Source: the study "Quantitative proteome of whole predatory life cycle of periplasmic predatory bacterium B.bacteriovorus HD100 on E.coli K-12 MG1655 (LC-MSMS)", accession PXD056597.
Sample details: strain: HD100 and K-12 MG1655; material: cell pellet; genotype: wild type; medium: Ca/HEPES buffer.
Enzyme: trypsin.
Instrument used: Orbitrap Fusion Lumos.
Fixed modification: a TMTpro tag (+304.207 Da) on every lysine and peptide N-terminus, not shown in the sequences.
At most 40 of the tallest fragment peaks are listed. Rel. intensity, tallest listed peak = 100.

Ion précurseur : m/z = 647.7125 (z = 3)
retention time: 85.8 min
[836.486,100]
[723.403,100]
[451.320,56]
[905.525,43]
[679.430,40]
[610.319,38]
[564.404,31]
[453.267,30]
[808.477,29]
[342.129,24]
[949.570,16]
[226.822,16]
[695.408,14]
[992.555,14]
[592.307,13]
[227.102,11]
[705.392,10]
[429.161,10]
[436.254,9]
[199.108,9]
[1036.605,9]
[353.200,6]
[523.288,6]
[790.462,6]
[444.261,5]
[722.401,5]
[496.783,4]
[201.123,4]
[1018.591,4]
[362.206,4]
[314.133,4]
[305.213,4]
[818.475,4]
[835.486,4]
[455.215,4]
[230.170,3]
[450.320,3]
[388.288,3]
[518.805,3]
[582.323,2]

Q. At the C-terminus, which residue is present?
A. K, lysine.

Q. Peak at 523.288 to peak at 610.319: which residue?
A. Observed 87.031, residue mass 87.032, matched to serine (S).

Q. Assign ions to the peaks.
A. b5 = 836.486, b4 = 723.403, y1 = 451.320, y5 = 905.525, y3 = 679.430, b3 = 610.319, y2 = 564.404, y5 2+ = 453.267, y4 = 808.477, int PED = 342.129, b6 = 949.570, a4 = 695.408, y6 = 992.555, b3-H2O = 592.307, int PE = 227.102, b4-H2O = 705.392, int SPED = 429.161, b1 = 436.254, int PE-CO = 199.108, b7 = 1036.605, b2 = 523.288, y4-H2O = 790.462, y5-H2O 2+ = 444.261, y6 2+ = 496.783, int SL = 201.123, b7-H2O = 1018.591, int SPE = 314.133, cleaved tag = 305.213, b5-H2O = 818.475, int PEDL = 455.215, a3 = 582.323

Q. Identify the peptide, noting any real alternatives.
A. MSSLLISPEDLK, high

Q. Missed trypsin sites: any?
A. There are none.

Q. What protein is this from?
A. Protease (Bd1077, Q6MNZ5), residues 156 to 167.

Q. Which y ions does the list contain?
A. y1, y2, y3, y4, y5 and y6.